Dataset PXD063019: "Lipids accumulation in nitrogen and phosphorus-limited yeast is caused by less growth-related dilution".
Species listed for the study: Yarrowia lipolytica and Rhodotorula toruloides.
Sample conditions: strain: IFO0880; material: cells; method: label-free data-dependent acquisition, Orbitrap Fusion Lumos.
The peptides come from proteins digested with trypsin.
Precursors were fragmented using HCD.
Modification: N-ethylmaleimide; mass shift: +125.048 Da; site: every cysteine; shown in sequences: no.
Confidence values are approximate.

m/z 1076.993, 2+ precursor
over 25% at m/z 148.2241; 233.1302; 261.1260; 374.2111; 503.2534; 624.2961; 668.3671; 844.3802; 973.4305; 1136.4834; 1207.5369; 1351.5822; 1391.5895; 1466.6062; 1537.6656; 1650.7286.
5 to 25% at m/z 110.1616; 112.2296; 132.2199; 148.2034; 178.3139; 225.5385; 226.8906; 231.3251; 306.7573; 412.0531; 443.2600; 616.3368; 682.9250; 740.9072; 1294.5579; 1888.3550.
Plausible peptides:
1. M[+15.9949]LLELADGSAYEGYSFGADK - 0.99
Modifications: oxidation on M1; Calculated monoisotopic mass: 2151.9671 Da; Matched intensity: 57%; Bonds covered: 12 of 19
Peak labels:
233.1302  a2
261.1260  b2
374.2111  b3
503.2534  b4
616.3368  b5
624.2961  y6
844.3802  y8
973.4305  y9
1136.4834  y10
1207.5369  y11
1294.5579  y12
1351.5822  y13
1466.6062  y14
1537.6656  y15
1650.7286  y16